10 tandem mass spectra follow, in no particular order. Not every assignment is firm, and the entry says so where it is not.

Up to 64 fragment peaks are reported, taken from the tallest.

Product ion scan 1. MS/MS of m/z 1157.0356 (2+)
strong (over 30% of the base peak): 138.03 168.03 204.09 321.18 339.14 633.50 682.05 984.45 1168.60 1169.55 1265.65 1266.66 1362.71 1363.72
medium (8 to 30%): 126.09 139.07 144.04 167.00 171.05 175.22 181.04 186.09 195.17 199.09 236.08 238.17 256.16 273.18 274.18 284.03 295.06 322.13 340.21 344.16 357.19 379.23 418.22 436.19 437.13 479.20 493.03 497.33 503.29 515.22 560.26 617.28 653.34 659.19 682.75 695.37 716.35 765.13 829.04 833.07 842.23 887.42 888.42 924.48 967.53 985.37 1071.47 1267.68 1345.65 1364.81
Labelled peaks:
| m/z | ion |
|---|---|
| 175.22 | y(1) |
| 503.29 | y(4) |
| 560.26 | y(5) |
| 617.28 | y(6) |
| 716.35 | y(7) |
| 887.42 | y(10) |
| 984.45 | y(11) |
| 1071.47 | y(12) |
| 1168.60 | y(13) |
| 1265.65 | y(14) |
| 633.50 | y(14)++ |
| 1362.71 | y(15) |
| 682.05 | y(15)++ |
| 256.16 | b(3) |
| 357.19 | b(4) |
| 515.22 | b(6) |
| 344.16 | y(2)-NH3 |
| 967.53 | y(11)-NH3 |
| 1345.65 | y(15)-NH3 |
| 238.17 | b(3)-H2O |
| 339.14 | b(4)-H2O |
| 497.33 | b(6)-H2O |
| 985.37 | y(11) isotope |
| 1169.55 | y(13) isotope |
| 1266.66 | y(14) isotope |
| 1363.72 | y(15) isotope |
First choice: ASPTGTPGTT[Phospho]PPPSPGGGVGGAAWR
Match confidence: low
Close rivals: ASPTGT[Phospho]PGTTPPPSPGGGVGGAAWR (very low); ASPTGTPGT[Phospho]TPPPSPGGGVGGAAWR (very low)
Too few site-determining ions to place the modification firmly.
Precursor neutral mass: 2312.057 Da

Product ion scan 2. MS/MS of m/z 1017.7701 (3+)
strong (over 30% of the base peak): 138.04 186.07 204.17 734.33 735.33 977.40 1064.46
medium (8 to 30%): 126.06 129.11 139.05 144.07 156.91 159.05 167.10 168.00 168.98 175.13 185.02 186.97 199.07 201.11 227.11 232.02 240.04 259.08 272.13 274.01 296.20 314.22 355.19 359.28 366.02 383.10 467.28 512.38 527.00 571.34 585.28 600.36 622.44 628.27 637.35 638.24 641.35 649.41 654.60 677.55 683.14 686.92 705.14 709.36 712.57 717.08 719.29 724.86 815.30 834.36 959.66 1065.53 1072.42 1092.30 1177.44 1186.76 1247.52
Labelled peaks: no ion series assigned
First choice: unidentified
Precursor neutral mass: 3050.288 Da

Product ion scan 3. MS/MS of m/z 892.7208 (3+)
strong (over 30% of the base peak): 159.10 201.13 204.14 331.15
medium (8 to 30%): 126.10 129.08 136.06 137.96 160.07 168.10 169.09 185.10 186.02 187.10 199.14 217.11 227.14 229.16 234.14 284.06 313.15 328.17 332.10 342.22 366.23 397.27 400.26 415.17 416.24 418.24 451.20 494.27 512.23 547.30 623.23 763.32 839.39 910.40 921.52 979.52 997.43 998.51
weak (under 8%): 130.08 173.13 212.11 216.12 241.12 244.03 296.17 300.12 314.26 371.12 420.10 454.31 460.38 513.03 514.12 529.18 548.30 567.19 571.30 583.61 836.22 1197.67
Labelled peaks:
| m/z | ion |
|---|---|
| 234.14 | y(2) |
| 331.15 | y(3) |
| 418.24 | y(4) |
| 547.30 | y(5) |
| 763.32 | y(7) |
| 910.40 | y(8) |
| 997.43 | y(9) |
| 1197.67 | y(11) |
| 229.16 | b(2) |
| 415.17 | b(3) |
| 512.23 | b(4) |
| 129.08 | y(1)-H2O |
| 216.12 | y(2)-H2O |
| 217.11 | y(2)-NH3 |
| 313.15 | y(3)-H2O |
| 400.26 | y(4)-H2O |
| 529.18 | y(5)-H2O |
| 979.52 | y(9)-H2O |
| 212.11 | b(2)-NH3 |
| 397.27 | b(3)-H2O |
| 494.27 | b(4)-H2O |
| 201.13 | a(2) |
| 159.10 | Imm-W |
| 998.51 | y(9) isotope |
First choice: DLWPMVS[Phospho]PEDTQSLSFSEESPSK
Match confidence: fairly high
Close rivals: DLWPMVSPEDT[Phospho]QSLSFSEESPSK (very low)
Too few site-determining ions to place the modification firmly.
Calculated monoisotopic mass: 2675.1350 Da | Precursor neutral mass: 2675.141 Da | Order not fixed by the main ion series: D1-L2, M5-Q12, S13-L14, S17-E18, S22-K23

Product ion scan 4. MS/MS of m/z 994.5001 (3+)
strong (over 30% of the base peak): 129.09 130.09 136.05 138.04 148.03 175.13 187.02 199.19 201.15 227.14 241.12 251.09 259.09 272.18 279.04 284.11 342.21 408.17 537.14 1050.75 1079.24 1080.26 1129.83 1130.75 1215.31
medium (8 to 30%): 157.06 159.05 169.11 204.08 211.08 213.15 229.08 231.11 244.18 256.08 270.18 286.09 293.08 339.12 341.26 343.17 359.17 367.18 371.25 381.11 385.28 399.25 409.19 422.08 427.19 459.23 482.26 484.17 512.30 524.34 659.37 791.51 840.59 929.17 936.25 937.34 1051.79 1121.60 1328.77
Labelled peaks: no ion series assigned
First choice: no reliable match
Precursor neutral mass: 2980.478 Da

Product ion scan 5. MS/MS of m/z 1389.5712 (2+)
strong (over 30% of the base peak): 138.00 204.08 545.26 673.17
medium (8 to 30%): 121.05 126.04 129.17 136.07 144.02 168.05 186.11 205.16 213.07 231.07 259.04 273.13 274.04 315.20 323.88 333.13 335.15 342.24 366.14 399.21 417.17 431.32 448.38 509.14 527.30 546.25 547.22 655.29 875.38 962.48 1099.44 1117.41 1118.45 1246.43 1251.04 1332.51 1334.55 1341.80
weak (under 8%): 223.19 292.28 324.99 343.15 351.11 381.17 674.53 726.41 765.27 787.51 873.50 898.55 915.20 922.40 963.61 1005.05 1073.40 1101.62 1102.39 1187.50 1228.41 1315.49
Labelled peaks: no ion series assigned
First choice: none found
Precursor neutral mass: 2777.128 Da

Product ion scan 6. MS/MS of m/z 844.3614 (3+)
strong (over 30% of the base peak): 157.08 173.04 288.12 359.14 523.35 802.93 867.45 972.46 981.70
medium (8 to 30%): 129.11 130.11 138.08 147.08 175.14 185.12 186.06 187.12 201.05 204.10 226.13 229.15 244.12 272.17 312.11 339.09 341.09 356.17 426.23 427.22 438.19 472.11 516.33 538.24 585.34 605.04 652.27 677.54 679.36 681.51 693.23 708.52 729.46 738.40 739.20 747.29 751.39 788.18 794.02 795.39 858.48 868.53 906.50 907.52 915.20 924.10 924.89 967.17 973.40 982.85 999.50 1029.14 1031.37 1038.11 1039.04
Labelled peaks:
| m/z | ion |
|---|---|
| 175.14 | y(1) |
| 272.17 | y(2) |
| 426.23 | y(4) |
| 523.35 | y(5) |
| 679.36 | y(6) |
| 173.04 | b(2) |
| 288.12 | b(3) |
| 359.14 | b(4) |
| 157.08 | y(1)-H2O |
| 999.50 | y(9)-NH3 |
| 738.40 | y(14)-H3PO4++ |
| 802.93 | y(15)-H3PO4++ |
| 867.45 | y(16)-H3PO4++ |
| 924.10 | y(17)-H3PO4++ |
| 981.70 | y(18)-H3PO4++ |
| 1038.11 | y(19)-H3PO4++ |
| 341.09 | b(4)-H2O |
First choice: DGDALDLEES[Phospho]SSSEHAERPPGPR
Match confidence: very low
Close rivals: DGDALDLEESSSS[Phospho]EHAERPPGPR (very low); DGDALDLEESS[Phospho]SSEHAERPPGPR (very low); DGDALDLEESSS[Phospho]SEHAERPPGPR (very low)
Too few site-determining ions to place the modification firmly.
Precursor neutral mass: 2530.062 Da

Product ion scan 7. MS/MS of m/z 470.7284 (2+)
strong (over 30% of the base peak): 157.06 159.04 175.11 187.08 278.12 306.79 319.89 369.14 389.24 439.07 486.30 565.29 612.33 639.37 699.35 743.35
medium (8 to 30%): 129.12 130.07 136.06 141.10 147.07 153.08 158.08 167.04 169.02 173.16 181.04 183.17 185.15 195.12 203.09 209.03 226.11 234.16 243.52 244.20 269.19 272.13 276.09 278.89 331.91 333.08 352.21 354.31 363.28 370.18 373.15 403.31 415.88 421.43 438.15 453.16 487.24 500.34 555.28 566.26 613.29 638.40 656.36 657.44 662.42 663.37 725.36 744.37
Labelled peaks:
| m/z | ion |
|---|---|
| 175.11 | y(1) |
| 276.09 | y(2) |
| 389.24 | y(3) |
| 486.30 | y(4) |
| 187.08 | b(2) |
| 157.06 | y(1)-H2O |
| 555.28 | y(5)-H3PO4 |
| 278.12 | y(5)-H3PO4++ |
| 656.36 | y(6)-H3PO4 |
| 743.35 | y(7)-H3PO4 |
| 169.02 | b(2)-H2O |
| 159.04 | a(2) |
| 487.24 | y(4) isotope |
| 657.44 | y(6)-H3PO4 isotope |
| 744.37 | y(7)-H3PO4 isotope |
First choice: VSTS[Phospho]PLTR
Match confidence: fairly high
Close rivals: VST[Phospho]SPLTR (very low)
Too few site-determining ions to place the modification firmly.
Calculated monoisotopic mass: 939.4427 Da | Precursor neutral mass: 939.442 Da | Order not fixed by the main ion series: V1-S2, T3-S4

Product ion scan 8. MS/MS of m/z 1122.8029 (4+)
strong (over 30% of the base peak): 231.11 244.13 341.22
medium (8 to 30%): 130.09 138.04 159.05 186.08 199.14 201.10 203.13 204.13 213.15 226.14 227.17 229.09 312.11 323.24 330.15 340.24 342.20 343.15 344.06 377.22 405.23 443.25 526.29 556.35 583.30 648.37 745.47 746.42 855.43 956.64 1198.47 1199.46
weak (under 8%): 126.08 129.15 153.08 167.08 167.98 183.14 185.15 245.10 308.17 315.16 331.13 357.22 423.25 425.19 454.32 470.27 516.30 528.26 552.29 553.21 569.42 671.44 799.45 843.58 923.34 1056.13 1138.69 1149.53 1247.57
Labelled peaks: no ion series assigned
First choice: no reliable match
Precursor neutral mass: 4487.182 Da

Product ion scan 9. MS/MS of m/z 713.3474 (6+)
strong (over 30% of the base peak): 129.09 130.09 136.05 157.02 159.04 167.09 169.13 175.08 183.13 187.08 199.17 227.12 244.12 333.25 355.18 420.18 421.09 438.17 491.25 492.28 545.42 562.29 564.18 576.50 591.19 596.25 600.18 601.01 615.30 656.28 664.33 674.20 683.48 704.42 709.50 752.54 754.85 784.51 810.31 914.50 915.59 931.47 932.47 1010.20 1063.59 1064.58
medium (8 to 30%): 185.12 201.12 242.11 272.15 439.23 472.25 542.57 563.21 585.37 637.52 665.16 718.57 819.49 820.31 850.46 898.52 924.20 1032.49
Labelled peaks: no ion series assigned
First choice: unknown
Precursor neutral mass: 4274.041 Da

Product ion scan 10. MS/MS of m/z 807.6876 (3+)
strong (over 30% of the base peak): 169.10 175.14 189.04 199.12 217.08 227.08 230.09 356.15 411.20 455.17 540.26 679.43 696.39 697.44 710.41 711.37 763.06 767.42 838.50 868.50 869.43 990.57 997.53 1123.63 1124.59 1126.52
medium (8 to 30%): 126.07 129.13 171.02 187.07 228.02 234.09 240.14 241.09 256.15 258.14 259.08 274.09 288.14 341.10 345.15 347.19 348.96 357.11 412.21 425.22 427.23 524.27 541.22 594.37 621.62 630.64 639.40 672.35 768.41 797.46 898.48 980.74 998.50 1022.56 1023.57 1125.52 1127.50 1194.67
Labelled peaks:
| m/z | ion |
|---|---|
| 175.14 | y(1) |
| 274.09 | y(2) |
| 411.20 | y(3) |
| 540.26 | y(4) |
| 639.40 | y(5) |
| 696.39 | y(6) |
| 348.96 | y(6)++ |
| 767.42 | y(7) |
| 868.50 | y(8) |
| 997.53 | y(9) |
| 1126.52 | y(10) |
| 990.57 | y(17)++ |
| 217.08 | b(2) |
| 345.15 | b(3) |
| 256.15 | y(2)-H2O |
| 763.06 | y(14)-H3PO4++ |
| 199.12 | b(2)-H2O |
| 425.22 | b(4)-NH3 |
| 189.04 | a(2) |
| 768.41 | y(7) isotope |
| 869.43 | y(8) isotope |
| 998.50 | y(9) isotope |
| 1127.50 | y(10) isotope |
First choice: SEQPEEVLSS[Phospho]EEETAGVEHVR
Match confidence: low
Close rivals: SEQPEEVLS[Phospho]SEEETAGVEHVR (low)
Too few site-determining ions to place the modification firmly.
Precursor neutral mass: 2420.041 Da

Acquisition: The sample was taken from Mus musculus. MS instrument: Orbitrap Fusion Lumos. Fragment m/z values are accurate only to about 0.5.